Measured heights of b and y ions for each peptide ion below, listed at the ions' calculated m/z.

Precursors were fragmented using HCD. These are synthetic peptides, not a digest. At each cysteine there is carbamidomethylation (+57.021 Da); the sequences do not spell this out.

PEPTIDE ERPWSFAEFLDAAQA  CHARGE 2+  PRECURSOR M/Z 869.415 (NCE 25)
218.114	76	y2
286.151	23	b2
289.151	29	y3
360.188	8	y4
437.714	2	b7^2
475.215	10	y5
502.235	9	b8^2
569.283	10	b4
575.769	28	b9^2
588.299	7	y6
632.311	24	b10^2
656.315	9	b5
689.825	100	b11^2
725.344	92	b12^2
735.367	7	y7
760.862	55	b13^2
803.383	12	b6
824.891	39	b14^2
864.410	3	y8
874.421	20	b7
935.447	2	y9
1003.463	49	b8
1150.532	34	b9
1263.616	38	b10
1378.643	29	b11
1449.680	38	b12
1452.679	8	y13
1520.717	71	b13

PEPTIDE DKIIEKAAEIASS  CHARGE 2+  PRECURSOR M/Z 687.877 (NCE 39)
106.050	29	y1
193.082	78	y2
244.129	100	b2
264.119	4	y3
357.213	92	b3
399.740	4	b7^2
470.297	25	b4
499.779	3	b9^2
599.340	19	b5
727.435	15	b6
776.415	3	y8
798.472	15	b7
869.509	11	b8
905.457	3	y9
998.552	22	b9
1018.542	3	y10
1111.636	5	b10

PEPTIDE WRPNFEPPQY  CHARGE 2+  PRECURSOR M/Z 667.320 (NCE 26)
182.081	5	y1
343.188	15	b2
407.193	14	y3
415.701	4	b6^2
464.227	15	b7^2
504.245	74	y4
512.754	11	b8^2
554.283	2	b4
576.783	19	b9^2
701.352	6	b5
830.394	100	b6
927.447	12	b7
991.452	9	y8
1152.558	6	b9

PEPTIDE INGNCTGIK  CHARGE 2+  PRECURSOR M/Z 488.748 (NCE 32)
147.113	18	y1
228.134	17	b2
260.197	4	y2
285.156	2	b3
317.218	16	y3
418.266	14	y4
432.206	4	y8^2
578.297	21	y5
692.340	9	y6
717.298	2	b7
749.361	89	y7
863.404	100	y8

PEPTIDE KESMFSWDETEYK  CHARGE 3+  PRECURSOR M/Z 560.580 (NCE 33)
147.113	22	y1
258.145	15	b2
310.176	56	y2
345.177	11	b3
355.663	3	b6^2
439.219	10	y3
476.217	34	b4
485.711	3	y7^2
540.266	36	y4
623.286	30	b5
669.309	40	y5
710.318	36	b6
767.314	5	b12^2
784.336	100	y6
896.397	4	b7
970.415	22	y7
1011.424	5	b8
1057.447	10	y8

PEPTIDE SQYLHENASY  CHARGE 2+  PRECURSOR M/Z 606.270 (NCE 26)
182.081	97	y1
216.098	60	b2
269.113	90	y2
340.150	5	y3
379.161	13	b3
436.698	12	b7^2
454.193	2	y4
472.217	34	b8^2
492.245	2	b4
515.733	21	b9^2
629.304	10	b5
720.295	12	y6
758.347	11	b6
833.379	11	y7
872.390	27	b7
943.427	100	b8
996.442	57	y8
1030.459	64	b9